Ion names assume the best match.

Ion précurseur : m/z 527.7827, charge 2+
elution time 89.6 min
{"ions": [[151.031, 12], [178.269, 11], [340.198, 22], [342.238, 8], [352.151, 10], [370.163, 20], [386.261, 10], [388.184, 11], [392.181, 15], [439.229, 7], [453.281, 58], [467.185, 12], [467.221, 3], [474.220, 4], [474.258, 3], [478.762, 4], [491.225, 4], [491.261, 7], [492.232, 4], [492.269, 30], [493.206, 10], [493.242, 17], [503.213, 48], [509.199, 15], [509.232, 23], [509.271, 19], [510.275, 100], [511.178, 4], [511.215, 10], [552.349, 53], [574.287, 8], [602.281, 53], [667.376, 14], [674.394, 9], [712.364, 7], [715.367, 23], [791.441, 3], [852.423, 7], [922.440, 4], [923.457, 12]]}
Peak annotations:
m/z 340.198: y3
m/z 388.184: b3
m/z 392.181: int YLD
m/z 453.281: y4
m/z 503.213: b4
m/z 552.349: y5
m/z 574.287: a5
m/z 602.281: b5
m/z 667.376: y6
m/z 715.367: b6
m/z 852.423: b7
m/z 923.457: b8
Suggested sequence: (-17.03)-QYLDVLHAL
Chance of being right: 0.99
Modified residues: cyclisation to pyroglutamate on the N-terminus
Chemical formula: C50H75N11O14
Theoretical neutral mass: 1053.5495 Da
Precursor error: +1.3 ppm
Matched intensity: 47%
Backbone bonds with an ion: 6 of 8
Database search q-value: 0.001
Taxon: Homo sapiens
Residues the ladder does not order: Q1-L3

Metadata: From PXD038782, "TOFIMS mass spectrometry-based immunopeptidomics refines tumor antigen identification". The sample was sourced from Homo sapiens. The sample: extract: HLA ligand immunoaffinity purification; method: Orbitrap Fusion Lumos DDA. The workflow contained no protease digestion step. Note that fragmentation was by CID.